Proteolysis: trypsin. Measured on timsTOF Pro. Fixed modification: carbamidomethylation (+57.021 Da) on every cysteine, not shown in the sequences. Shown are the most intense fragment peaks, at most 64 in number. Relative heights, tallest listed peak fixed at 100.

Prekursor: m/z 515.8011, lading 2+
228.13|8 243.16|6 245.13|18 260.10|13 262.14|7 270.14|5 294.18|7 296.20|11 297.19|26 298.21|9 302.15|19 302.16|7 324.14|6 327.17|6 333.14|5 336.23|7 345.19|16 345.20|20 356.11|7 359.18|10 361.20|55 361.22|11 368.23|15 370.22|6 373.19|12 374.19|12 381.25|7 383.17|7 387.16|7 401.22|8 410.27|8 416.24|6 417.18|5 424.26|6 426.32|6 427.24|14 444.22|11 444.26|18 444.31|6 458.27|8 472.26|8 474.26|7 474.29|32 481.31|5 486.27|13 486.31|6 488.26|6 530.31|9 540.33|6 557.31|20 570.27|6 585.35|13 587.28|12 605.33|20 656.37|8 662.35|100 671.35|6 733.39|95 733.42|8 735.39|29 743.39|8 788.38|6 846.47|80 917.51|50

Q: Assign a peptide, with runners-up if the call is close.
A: LALAGMLVDK, probability 0.99

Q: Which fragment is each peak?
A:
662.35	y6
733.39	y7
846.47	y8
361.20	y3
917.51	y9
474.29	y4
605.33	y5
557.31	b6
245.13	int ML
260.10	int AGM
373.19	int LAGM
298.21	b3
401.22	int GMLV
262.14	y2

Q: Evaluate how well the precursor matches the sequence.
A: Compared with the calculated m/z (515.8019), the error amounts to -1.6 ppm.

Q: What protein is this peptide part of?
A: Sex hormone-binding globulin (LOC109055975, A0A8C1JIB4, Cyprinus carpio), residues 162 to 171; number of other genes with the same peptide: 2.

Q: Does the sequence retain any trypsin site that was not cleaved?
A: The peptide contains none.